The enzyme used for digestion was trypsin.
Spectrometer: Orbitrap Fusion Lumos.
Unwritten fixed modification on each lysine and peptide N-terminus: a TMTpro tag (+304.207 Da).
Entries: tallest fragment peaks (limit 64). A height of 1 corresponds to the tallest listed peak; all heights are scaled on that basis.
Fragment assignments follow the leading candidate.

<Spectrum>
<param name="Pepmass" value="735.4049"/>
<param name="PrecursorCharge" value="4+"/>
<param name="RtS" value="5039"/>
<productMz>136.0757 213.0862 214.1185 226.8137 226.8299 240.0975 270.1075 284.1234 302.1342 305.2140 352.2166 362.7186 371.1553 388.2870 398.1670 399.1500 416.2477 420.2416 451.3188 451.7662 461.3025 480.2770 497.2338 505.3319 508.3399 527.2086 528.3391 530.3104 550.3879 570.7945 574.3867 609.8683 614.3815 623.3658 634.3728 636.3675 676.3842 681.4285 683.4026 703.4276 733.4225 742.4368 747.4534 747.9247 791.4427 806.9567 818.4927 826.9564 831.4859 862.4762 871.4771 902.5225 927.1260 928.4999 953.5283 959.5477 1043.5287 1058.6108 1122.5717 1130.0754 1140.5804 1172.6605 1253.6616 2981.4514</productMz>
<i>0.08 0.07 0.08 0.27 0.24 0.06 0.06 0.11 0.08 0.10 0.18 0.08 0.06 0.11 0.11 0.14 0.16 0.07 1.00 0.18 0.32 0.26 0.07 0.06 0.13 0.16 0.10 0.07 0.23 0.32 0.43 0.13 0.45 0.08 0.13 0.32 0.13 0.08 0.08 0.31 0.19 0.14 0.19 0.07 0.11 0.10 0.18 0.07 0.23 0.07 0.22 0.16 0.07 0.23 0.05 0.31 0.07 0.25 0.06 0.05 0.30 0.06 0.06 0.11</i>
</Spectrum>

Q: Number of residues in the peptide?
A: Residue count: 22.

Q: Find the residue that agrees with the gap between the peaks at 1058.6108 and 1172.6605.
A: Taking the difference yields 114.0497, in agreement with asparagine (N), residue mass 114.0429.

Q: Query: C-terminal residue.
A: Lysine, symbol K.

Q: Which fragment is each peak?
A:
451.3188,y1 +K
614.3815,y2 +Y
742.4368,y3 +Q
871.4771,y4 +E
928.4999,y5 +G
1043.5287,y6 +D
1140.5804,y7 +P
570.7945,y7^2
1253.6616,y8 +L
461.3025,b2 +GV
574.3867,b3 +L
703.4276,b4 +E
831.4859,b5 +Q
902.5225,b6 +A
959.5477,b7 +G
1058.6108,b8 +V
1172.6605,b9 +N
1122.5717,y7-18
213.0862,PD internal
214.1185,VN internal
270.1075,PDG internal
284.1234,VDS-18 internal
302.1342,VDS internal
399.1500,PDGE internal
527.2086,PDGEQ internal
136.0757,imm(Y)
305.2140,tag ion

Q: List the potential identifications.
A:
- GVLEQAGVNVDSVILPDGEQYK 0.99

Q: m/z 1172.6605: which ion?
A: The ion at m/z 1172.6605 is b9, corresponding to the first 9 residues (GVLEQAGVN), charge 1+.